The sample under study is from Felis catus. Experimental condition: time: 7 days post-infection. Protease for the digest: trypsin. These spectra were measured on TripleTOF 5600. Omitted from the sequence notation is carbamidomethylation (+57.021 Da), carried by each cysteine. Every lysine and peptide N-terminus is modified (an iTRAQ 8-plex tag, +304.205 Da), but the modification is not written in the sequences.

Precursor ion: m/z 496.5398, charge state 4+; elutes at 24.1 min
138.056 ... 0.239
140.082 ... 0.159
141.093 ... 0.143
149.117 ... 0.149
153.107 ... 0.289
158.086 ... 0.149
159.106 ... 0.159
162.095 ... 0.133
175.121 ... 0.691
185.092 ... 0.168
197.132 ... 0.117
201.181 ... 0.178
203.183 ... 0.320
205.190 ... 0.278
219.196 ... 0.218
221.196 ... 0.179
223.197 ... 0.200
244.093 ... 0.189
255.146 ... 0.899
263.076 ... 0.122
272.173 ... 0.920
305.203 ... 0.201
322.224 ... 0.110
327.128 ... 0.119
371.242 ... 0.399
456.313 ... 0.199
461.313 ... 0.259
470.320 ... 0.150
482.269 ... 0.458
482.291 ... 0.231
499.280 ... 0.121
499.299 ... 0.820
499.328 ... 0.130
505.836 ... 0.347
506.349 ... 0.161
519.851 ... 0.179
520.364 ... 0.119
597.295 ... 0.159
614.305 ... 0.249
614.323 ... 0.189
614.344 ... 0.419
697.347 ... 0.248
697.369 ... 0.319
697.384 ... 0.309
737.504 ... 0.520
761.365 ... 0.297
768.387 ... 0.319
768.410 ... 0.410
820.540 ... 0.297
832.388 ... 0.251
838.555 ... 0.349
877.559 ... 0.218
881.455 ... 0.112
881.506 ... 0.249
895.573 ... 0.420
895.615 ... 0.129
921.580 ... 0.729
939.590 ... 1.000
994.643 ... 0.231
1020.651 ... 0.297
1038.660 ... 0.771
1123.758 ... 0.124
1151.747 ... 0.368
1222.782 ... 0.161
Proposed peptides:
  KTTVLAM[Oxidation]DQVPR [0.99]
Mods: oxidation on M7; Formula: C72[13C]14H151N23[15N]2O25S; Calculated monoisotopic mass: 1982.1444 Da; Cleavages seen: 11 of 11; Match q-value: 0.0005
What each peak is:
138.056 ... 0.239 none
140.082 ... 0.159 none
141.093 ... 0.143 none
149.117 ... 0.149 none
153.107 ... 0.289 none
158.086 ... 0.149 none
159.106 ... 0.159 none
162.095 ... 0.133 none
175.121 ... 0.691 y1
185.092 ... 0.168 none
197.132 ... 0.117 none
201.181 ... 0.178 none
203.183 ... 0.320 none
205.190 ... 0.278 none
219.196 ... 0.218 none
221.196 ... 0.179 none
223.197 ... 0.200 none
244.093 ... 0.189 internal DQ
255.146 ... 0.899 y2-NH3
263.076 ... 0.122 none
272.173 ... 0.920 y2
305.203 ... 0.201 none
322.224 ... 0.110 none
327.128 ... 0.119 none
371.242 ... 0.399 y3
456.313 ... 0.199 none
461.313 ... 0.259 none
470.320 ... 0.150 none
482.269 ... 0.458 y4-NH3
482.291 ... 0.231 none
499.280 ... 0.121 none
499.299 ... 0.820 y4
499.328 ... 0.130 none
505.836 ... 0.347 none
506.349 ... 0.161 none
519.851 ... 0.179 b4++
520.364 ... 0.119 none
597.295 ... 0.159 y5-NH3
614.305 ... 0.249 none
614.323 ... 0.189 y5
614.344 ... 0.419 none
697.347 ... 0.248 none
697.369 ... 0.319 none
697.384 ... 0.309 none
737.504 ... 0.520 b1
761.365 ... 0.297 y6
768.387 ... 0.319 none
768.410 ... 0.410 none
820.540 ... 0.297 b2-H2O
832.388 ... 0.251 y7
838.555 ... 0.349 b2
877.559 ... 0.218 none
881.455 ... 0.112 none
881.506 ... 0.249 none
895.573 ... 0.420 none
895.615 ... 0.129 none
921.580 ... 0.729 b3-H2O
939.590 ... 1.000 b3
994.643 ... 0.231 none
1020.651 ... 0.297 b4-H2O
1038.660 ... 0.771 b4
1123.758 ... 0.124 a5
1151.747 ... 0.368 b5
1222.782 ... 0.161 b6